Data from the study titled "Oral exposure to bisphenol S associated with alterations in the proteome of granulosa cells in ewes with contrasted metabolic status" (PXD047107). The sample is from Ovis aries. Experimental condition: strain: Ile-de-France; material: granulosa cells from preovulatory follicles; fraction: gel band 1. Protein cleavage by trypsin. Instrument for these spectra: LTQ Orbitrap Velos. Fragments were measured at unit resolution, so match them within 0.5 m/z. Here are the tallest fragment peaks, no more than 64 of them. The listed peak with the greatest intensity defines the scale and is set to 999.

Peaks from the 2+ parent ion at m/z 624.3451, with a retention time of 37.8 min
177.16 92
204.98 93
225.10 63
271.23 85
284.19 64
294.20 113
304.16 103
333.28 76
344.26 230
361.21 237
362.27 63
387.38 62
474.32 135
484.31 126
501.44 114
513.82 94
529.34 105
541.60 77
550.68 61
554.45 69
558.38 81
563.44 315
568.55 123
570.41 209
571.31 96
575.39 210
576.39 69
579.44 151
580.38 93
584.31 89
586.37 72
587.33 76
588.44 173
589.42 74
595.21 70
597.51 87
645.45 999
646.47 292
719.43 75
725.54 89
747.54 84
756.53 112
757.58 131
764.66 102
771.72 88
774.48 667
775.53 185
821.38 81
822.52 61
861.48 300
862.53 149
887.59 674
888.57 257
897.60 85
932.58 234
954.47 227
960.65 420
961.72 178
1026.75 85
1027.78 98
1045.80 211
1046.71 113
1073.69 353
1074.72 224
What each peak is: 177.16 a_2; 271.23 y_2-NH3; 333.28 a_3; 344.26 b_3-NH3; 361.21 b_3; 362.27 b_3 iso1; 387.38 y_3; 474.32 b_4; 484.31 y_4-NH3; 501.44 y_4; 570.41 y_5-H2O; 571.31 y_5-H2O iso1; 575.39 a_5; 586.37 b_5-NH3; 588.44 y_5; 589.42 y_5 iso1; 645.45 y_6; 646.47 y_6 iso1; 719.43 a_7; 747.54 b_7; 774.48 y_7; 775.53 y_7 iso1; 861.48 b_8; 862.53 b_8 iso1; 887.59 y_8; 888.57 y_8 iso1; 932.58 a_9; 960.65 b_9; 961.72 b_9 iso1; 1073.69 b_10; 1074.72 b_10 iso1
Ranking:
#1 GFRLEGSNVIR (near certain, 99%)
Mods: none
Chemical formula: C54H90N18O16
Taxon: Ovis aries
Measured neutral mass: 1246.676 Da